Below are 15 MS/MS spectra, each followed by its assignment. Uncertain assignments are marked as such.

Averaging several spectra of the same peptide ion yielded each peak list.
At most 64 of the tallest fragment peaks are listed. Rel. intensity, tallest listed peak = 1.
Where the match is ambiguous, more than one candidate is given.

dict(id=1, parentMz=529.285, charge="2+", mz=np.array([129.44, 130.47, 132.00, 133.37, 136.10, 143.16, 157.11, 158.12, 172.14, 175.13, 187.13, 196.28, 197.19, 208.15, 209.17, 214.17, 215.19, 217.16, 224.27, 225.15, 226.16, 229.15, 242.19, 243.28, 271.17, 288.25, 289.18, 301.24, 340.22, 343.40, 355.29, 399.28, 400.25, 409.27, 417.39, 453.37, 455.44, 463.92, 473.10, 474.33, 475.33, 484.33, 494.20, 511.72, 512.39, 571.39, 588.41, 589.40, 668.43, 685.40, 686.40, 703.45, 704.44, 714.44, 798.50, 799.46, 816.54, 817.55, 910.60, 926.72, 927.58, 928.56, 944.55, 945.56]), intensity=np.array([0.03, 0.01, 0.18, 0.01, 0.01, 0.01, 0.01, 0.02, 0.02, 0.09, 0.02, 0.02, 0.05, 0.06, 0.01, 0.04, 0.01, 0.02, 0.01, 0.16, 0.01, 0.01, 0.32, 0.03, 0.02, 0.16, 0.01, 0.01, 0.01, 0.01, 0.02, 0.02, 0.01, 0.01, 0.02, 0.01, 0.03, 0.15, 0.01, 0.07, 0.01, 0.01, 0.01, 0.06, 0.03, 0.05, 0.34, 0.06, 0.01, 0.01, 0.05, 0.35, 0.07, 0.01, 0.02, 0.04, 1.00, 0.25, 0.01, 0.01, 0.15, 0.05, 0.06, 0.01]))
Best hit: LQLDNGEIR (prob. 0.99)
Explained peaks: 175.13 y1, 214.17 a2, 225.15 b2-17, 242.19 b2, 288.25 y2, 355.29 b3, 399.28 y3-18, 463.92 y8-18(2+), 474.33 y4, 475.33 y4 iso1, 571.39 y5-17, 588.41 y5, 589.40 y5 iso1, 686.40 y6-17, 703.45 y6, 704.44 y6 iso1, 799.46 y7-17, 816.54 y7, 817.55 y7 iso1, 927.58 y8-17, 928.56 y8-17 iso1, 944.55 y8, 945.56 y8 iso1

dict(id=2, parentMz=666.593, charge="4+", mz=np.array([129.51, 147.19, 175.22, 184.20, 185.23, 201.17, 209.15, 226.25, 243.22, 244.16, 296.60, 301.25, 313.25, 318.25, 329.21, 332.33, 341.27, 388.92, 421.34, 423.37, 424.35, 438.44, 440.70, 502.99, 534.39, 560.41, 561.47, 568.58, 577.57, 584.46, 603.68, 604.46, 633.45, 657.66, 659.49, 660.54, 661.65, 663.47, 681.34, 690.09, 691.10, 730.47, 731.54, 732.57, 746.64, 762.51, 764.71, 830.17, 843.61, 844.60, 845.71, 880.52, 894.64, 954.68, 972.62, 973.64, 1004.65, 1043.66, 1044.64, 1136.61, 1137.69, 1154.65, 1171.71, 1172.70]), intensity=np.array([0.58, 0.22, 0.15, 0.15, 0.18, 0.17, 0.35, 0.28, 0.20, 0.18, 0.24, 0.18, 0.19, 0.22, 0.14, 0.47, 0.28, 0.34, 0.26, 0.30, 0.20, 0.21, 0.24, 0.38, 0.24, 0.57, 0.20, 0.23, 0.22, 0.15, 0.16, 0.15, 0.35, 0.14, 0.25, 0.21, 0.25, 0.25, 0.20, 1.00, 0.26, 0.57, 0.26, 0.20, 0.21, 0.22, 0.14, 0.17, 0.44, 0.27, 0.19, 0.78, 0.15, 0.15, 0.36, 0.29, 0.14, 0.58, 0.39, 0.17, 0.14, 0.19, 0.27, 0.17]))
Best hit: NKPDHALVEMADGLQ(deam)AELAVHYLK (prob. 0.90) / N(deam)KPDHALVEMADGLQAELAVHYLK (prob. 0.10)
Localization is not certain.
Explained peaks, taking the likeliest candidate: 147.19 y1, 243.22 b2, 332.33 b6(2+), 388.92 b7(2+), 423.37 y3, 438.44 b8(2+), 502.99 b9(2+), 560.41 y4, 561.47 y4 iso1, 568.58 b10(2+), 659.49 y5, 661.65 b12(2+), 690.09 b13(2+), 730.47 y6, 731.54 y6 iso1, 746.64 b14(2+), 843.61 y7, 844.60 y7 iso1, 972.62 y8, 1004.65 b9, 1043.66 y9, 1044.64 y9 iso1, 1172.70 y10

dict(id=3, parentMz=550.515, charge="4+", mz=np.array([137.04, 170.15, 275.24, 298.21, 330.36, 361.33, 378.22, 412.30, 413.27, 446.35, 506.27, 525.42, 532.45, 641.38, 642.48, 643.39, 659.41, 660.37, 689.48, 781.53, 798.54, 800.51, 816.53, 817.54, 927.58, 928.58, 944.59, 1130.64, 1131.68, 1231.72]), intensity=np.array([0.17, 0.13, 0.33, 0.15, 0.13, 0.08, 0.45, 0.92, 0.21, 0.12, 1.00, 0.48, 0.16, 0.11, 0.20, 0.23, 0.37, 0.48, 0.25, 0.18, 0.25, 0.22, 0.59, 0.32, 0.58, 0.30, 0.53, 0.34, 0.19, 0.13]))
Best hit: QHEQPGYGATWQQYLHQK (prob. 0.90)
Explained peaks: 275.24 y2, 330.36 b6-18(2+), 378.22 b3-17, 412.30 y3, 413.27 y3 iso1, 506.27 b4-17, 525.42 y4, 642.48 b16(3+), 659.41 b6-18, 660.37 b6-17, 781.53 y13-18(2+), 798.54 y6-18, 816.53 y6, 817.54 y6 iso1, 927.58 y7-17, 928.58 y7-17 iso1, 944.59 y7, 1130.64 y8, 1131.68 y8 iso1, 1231.72 y9

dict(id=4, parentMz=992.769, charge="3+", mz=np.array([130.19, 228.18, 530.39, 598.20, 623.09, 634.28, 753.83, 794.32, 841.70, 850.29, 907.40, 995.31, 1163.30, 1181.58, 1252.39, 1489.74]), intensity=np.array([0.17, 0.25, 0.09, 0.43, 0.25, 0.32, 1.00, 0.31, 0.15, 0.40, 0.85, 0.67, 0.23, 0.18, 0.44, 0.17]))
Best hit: QGVSNEPDHESVSASVTEESGNGDNTTTK (prob. 0.60)
Explained peaks: 130.19 y1-17, 598.20 b6-17, 753.83 b15-18(2+), 850.29 y8, 907.40 y9, 1163.30 b11-17, 1181.58 y23(2+), 1252.39 y12

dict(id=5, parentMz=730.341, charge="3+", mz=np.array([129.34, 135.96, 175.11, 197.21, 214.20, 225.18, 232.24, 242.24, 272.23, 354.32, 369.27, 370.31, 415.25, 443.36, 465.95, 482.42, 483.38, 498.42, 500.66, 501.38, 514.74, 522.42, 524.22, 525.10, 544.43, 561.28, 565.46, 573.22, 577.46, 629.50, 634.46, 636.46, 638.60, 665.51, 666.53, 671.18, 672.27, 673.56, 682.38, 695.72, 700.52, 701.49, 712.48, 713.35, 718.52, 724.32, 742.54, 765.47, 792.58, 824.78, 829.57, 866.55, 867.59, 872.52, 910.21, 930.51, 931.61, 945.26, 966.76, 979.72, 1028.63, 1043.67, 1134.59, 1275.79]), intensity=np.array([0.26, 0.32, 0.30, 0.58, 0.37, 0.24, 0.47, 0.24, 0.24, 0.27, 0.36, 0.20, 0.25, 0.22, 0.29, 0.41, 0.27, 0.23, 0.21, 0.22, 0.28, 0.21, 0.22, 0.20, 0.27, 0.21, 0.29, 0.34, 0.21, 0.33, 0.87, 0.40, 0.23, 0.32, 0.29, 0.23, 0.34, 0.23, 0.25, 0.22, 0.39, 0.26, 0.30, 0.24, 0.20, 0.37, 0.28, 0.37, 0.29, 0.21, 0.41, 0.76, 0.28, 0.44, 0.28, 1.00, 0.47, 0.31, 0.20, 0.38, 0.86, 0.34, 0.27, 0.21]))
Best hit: QLEGNM(ox)QNSQITEAM(ox)LHGR (prob. 0.99)
Explained peaks: 175.11 y1, 214.20 a2 or y2-18, 225.18 b2-17, 232.24 y2, 242.24 b2, 354.32 b3-17, 369.27 y3, 465.95 y8(2+), 482.42 y4, 522.42 y9(2+), 577.46 y10-18(2+), 629.50 y5, 700.52 y6, 824.78 y14(2+), 829.57 y7, 910.21 y16(2+), 930.51 y8, 979.72 b17(2+), 1043.67 y9

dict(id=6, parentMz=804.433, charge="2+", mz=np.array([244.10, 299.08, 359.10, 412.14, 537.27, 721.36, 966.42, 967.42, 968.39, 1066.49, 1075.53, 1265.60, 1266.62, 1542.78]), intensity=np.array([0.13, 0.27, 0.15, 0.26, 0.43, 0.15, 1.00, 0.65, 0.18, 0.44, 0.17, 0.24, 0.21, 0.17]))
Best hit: LAGTSLVGWWVGYAK (prob. 0.60)
Explained peaks: 412.14 b5-18, 537.27 y5, 966.42 y8, 967.42 y8 iso1, 1265.60 y11, 1266.62 y11 iso1

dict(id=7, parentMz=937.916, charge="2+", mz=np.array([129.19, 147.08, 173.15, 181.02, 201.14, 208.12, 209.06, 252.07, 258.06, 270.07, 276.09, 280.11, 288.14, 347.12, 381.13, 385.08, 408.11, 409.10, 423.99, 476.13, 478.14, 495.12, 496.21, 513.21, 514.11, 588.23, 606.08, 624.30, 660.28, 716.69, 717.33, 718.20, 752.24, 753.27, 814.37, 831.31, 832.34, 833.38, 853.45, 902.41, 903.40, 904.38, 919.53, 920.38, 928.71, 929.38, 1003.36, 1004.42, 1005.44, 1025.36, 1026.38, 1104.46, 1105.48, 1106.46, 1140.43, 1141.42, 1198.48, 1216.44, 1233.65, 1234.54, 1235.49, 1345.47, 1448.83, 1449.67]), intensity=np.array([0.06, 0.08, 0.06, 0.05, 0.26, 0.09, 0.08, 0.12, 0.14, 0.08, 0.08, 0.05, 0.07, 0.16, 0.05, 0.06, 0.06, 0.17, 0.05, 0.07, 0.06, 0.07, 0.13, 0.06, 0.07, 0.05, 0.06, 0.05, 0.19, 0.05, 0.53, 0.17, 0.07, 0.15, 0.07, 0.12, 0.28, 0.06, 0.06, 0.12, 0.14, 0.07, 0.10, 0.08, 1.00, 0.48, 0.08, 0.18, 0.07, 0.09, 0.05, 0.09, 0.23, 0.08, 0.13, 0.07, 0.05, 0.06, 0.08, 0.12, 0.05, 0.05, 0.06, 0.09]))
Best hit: QPAESQETTAN(deam)GPSEAEK (prob. 0.99)
Explained peaks: 129.19 y1-18, 147.08 y1, 208.12 b2-18, 258.06 y2-18, 276.09 y2, 280.11 b3-17, 347.12 y3, 408.11 b4-18, 409.10 b4-17, 476.13 y4, 495.12 b5-18, 496.21 b5-17, 513.21 b5, 624.30 b6-17, 660.28 y6, 717.33 y7, 718.20 y7 iso1, 752.24 b7-18, 753.27 b7-17, 814.37 y8-18, 832.34 y8, 833.38 y8 iso1, 853.45 b8-18, 903.40 y9, 904.38 y9 iso1, 928.71 parent-18(2+), 1004.42 y10, 1005.44 y10 iso1, 1025.36 b10-18, 1105.48 y11, 1106.46 y11 iso1, 1140.43 b11-18, 1198.48 b12-17, 1216.44 y12-18, 1234.54 y12, 1235.49 y12 iso1, 1345.47 y13-17, 1449.67 y14

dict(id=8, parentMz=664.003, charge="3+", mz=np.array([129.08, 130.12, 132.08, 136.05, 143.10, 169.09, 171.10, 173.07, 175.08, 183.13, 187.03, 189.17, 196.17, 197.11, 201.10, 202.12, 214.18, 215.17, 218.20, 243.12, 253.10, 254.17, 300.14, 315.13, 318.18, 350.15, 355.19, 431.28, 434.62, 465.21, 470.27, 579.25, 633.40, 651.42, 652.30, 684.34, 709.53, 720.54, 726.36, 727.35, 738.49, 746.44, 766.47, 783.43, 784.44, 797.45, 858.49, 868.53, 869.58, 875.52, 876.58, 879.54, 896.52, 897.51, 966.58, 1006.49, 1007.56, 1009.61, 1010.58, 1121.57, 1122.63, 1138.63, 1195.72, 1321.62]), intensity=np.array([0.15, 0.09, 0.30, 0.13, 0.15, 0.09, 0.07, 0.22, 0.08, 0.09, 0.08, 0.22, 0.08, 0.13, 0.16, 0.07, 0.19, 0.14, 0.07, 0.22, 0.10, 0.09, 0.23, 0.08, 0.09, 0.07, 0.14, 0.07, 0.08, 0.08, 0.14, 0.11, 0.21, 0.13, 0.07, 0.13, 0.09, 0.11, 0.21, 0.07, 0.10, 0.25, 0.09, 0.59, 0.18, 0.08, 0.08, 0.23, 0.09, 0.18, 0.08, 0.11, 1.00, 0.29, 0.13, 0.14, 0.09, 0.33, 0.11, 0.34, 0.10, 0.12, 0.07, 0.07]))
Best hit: QIISLNSLDMELYDHAK (prob. 0.99)
Explained peaks: 129.08 y1-18, 136.05 Imm-Y, 214.18 a2, 218.20 y2, 355.19 y3 or b3, 470.27 y4, 633.40 y5, 651.42 b6-18, 709.53 y12-18(2+), 738.49 b7-18, 746.44 y6, 858.49 y7-17, 875.52 y7, 876.58 y7 iso1, 966.58 b9-18, 1006.49 y8, 1007.56 y8 iso1, 1121.57 y9, 1122.63 y9 iso1, 1321.62 y11

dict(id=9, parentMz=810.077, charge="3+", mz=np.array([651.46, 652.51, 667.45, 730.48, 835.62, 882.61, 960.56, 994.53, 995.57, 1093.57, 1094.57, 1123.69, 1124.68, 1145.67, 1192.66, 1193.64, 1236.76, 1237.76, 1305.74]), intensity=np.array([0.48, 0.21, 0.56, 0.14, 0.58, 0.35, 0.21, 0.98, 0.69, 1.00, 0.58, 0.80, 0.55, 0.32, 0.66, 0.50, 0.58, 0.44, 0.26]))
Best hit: LHNNTSPDDVVIC(cam)QALIDYIK (prob. 0.90)
Explained peaks: 651.46 y5, 652.51 y5 iso1, 667.45 b6, 835.62 y7, 994.53 b9, 995.57 b9 iso1, 1093.57 b10, 1094.57 b10 iso1, 1123.69 y9, 1124.68 y9 iso1, 1192.66 b11, 1193.64 b11 iso1, 1236.76 y10, 1237.76 y10 iso1, 1305.74 b12

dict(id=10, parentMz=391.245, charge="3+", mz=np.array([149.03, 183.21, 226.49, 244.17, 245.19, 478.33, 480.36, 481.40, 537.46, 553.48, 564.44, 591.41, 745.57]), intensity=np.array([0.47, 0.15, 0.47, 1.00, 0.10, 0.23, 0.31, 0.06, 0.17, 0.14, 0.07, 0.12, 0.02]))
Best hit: LRPLTLSFPK (prob. 0.90)
Explained peaks: 244.17 y2, 478.33 y4, 480.36 b4, 481.40 b4 iso1, 564.44 b5-17, 591.41 y5

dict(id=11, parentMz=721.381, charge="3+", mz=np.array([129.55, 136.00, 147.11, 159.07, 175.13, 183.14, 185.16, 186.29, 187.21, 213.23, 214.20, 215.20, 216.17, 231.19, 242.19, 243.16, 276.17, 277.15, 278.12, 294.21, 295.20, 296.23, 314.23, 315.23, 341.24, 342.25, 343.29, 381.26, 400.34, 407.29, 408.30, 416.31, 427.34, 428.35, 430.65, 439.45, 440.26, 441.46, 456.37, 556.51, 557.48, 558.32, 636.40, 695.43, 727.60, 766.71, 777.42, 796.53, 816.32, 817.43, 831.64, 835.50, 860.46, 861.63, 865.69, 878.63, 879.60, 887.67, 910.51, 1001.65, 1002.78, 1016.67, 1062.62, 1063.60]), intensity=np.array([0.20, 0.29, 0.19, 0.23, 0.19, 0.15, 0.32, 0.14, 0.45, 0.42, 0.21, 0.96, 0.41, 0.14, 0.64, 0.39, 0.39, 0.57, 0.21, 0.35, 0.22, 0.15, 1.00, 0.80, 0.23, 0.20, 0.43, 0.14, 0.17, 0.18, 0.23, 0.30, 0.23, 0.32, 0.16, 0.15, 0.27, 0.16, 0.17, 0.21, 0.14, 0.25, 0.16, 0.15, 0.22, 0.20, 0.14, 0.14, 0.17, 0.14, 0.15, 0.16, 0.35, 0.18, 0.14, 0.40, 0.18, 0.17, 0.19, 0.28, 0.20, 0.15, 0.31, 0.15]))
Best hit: NEHPDAITLAVNC(cam)GLTLPVK (prob. 0.99)
Explained peaks: 147.11 y1, 343.29 y3, 381.26 b3, 456.37 y4, 727.60 y7, 777.42 b7, 860.46 b8-18, 861.63 b8-18 iso1, 878.63 b8, 879.60 b8 iso1, 887.67 y8, 910.51 b17(2+), 1001.65 y9, 1002.78 y9 iso1, 1062.62 b10, 1063.60 b10 iso1

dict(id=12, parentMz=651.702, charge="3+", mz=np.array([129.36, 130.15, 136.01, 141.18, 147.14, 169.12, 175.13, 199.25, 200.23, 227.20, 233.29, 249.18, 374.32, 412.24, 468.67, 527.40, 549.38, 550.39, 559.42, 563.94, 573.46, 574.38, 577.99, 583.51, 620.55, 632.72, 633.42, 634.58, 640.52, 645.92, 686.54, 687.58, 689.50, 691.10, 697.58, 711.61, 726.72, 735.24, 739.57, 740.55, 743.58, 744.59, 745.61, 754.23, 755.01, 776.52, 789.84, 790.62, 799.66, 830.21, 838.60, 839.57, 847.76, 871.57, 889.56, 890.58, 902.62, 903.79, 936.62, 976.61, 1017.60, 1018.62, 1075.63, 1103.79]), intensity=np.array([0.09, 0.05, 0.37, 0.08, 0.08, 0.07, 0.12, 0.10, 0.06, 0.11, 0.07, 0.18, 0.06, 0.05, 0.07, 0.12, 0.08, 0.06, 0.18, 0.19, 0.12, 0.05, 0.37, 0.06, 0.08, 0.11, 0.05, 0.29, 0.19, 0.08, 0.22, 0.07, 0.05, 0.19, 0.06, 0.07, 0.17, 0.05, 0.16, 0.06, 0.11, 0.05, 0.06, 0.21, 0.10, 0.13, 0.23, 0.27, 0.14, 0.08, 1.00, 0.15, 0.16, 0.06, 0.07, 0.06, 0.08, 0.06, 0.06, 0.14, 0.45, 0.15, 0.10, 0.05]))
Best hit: RAIGELVYDHLIAQNIK (prob. 0.99)
Explained peaks: 136.01 Imm-Y, 147.14 y1, 374.32 y3, 527.40 b5, 573.46 y5, 574.38 y5 iso1, 577.99 b10(2+), 634.58 b11(2+), 640.52 b6, 645.92 parent-18(3+), 686.54 y6, 687.58 y6 iso1, 691.10 b12(2+), 726.72 b13(2+), 739.57 b7, 740.55 b7 iso1, 790.62 b14(2+), 799.66 y7, 838.60 b15-18(2+), 847.76 b15(2+), 902.62 b8, 903.79 b8 iso1, 936.62 y8, 1017.60 b9, 1018.62 b9 iso1

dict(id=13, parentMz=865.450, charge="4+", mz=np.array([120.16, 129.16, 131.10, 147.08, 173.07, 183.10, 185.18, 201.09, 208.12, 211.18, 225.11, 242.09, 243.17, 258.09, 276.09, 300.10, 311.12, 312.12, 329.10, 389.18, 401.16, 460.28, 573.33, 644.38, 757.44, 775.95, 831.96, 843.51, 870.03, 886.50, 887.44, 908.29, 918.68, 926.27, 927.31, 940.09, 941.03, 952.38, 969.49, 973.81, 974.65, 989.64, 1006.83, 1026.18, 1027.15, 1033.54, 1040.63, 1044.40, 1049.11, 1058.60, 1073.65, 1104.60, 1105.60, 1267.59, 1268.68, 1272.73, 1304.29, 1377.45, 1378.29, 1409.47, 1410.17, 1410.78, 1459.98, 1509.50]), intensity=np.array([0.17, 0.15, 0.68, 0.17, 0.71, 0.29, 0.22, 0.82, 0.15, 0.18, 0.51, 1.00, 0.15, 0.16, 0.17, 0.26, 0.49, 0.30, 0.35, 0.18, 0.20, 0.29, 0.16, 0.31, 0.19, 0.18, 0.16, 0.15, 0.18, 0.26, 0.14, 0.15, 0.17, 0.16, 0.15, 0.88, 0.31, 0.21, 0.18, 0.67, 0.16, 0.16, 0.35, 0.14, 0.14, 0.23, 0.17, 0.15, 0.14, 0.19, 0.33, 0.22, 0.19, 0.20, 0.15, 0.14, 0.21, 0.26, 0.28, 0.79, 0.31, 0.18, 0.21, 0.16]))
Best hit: LQSIVTPLTEFDHPEKGDALYAM(ox)ELALALEK (prob. 0.99)
Explained peaks: 120.16 Imm-F, 129.16 y1-18, 147.08 y1, 225.11 b2-17, 242.09 b2, 258.09 y2-18, 276.09 y2, 311.12 b3-18, 329.10 b3, 389.18 y3, 460.28 y4, 573.33 y5, 644.38 y6, 757.44 y7, 870.03 y23(3+), 886.50 y8, 887.44 y8 iso1, 918.68 b16(2+), 940.09 y25(3+), 973.81 y26(3+), 989.64 y18(2+), 1006.83 y27(3+), 1033.54 y9, 1044.40 y28(3+), 1049.11 y19-18(2+), 1073.65 y29(3+), 1104.60 y10, 1105.60 y10 iso1, 1267.59 y11, 1268.68 y11 iso1, 1304.29 y23(2+), 1409.47 y25(2+), 1459.98 y26(2+), 1509.50 y27(2+)

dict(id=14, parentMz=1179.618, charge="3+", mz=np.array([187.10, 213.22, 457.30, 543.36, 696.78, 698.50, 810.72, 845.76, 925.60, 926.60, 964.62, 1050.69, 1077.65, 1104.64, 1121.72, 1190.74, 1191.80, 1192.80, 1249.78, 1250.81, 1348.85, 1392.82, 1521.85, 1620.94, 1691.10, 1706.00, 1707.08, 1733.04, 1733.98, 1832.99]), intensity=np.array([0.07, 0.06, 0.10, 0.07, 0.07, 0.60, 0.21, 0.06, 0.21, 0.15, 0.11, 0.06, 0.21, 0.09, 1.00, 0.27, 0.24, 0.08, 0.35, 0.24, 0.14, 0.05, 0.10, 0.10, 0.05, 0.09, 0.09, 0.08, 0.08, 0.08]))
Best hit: PFVRDEYGLISNEVLVENNVQPVVQPEPSIR (prob. 0.90)
Explained peaks: 696.78 b12(2+), 698.50 y6, 810.72 b14(2+), 925.60 y8, 926.60 y8 iso1, 964.62 b8, 1077.65 b9, 1104.64 y10-17, 1121.72 y10, 1190.74 b10, 1191.80 b10 iso1, 1249.78 y11, 1250.81 y11 iso1, 1348.85 y12, 1706.00 y15, 1707.08 y15 iso1, 1733.04 b15, 1733.98 b15 iso1

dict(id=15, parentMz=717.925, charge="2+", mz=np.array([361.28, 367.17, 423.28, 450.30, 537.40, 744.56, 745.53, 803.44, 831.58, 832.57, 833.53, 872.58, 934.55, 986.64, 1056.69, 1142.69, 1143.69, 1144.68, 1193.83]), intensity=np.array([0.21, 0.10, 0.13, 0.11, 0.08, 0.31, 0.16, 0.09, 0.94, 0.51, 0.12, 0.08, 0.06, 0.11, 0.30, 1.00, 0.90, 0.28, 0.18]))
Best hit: LQHANGAVVLATIK (prob. 0.90)
Explained peaks: 361.28 y3 or b3-18, 450.30 b4, 872.58 b9-18, 986.64 b10-17, 1056.69 y11, 1193.83 y12

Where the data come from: The biological material was derived from Zea mays. Precursor fragmentation: HCD. Low-resolution MS/MS; allow 0.5 m/z on fragment masses.